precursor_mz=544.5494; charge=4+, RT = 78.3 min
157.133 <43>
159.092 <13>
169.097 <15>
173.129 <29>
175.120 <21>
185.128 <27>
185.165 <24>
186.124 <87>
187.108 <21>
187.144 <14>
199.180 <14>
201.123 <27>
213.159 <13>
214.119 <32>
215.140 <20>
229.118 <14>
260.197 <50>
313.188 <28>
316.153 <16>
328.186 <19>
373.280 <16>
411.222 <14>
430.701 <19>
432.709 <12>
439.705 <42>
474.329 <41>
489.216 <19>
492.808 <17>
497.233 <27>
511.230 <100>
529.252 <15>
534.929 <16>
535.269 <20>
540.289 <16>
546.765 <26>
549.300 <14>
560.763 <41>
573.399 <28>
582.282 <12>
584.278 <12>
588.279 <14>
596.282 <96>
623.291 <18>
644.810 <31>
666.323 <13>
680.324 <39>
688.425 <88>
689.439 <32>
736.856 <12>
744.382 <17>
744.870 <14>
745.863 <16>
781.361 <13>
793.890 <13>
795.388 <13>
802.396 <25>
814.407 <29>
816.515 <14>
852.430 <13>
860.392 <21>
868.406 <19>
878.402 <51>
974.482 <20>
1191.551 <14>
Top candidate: NVVLPTETEVAPAKDVTLLK plus a potassium ion in place of a proton (+37.956 Da), site not determined
Certainty: toss-up, 40%
Alternatives: another sequence or form [toss-up, 60%]
Precursor neutral mass: 2174.168 Da
Fragment ions: 186.124 is a2, 187.144 is y3++, 214.119 is b2, 260.197 is y2, 313.188 is b3, 316.153 is internal DVT, 373.280 is y3, 474.329 is y4, 492.808 is y9++, 540.289 is p-NH3++++, 573.399 is y5, 688.425 is y6, 744.382 is b14++, 816.515 is y7

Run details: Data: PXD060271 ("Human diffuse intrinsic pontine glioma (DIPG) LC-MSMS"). The sample was taken from Homo sapiens. The protease here was trypsin. The measurements used Q Exactive HF as the mass spectrometer and HCD for fragmentation.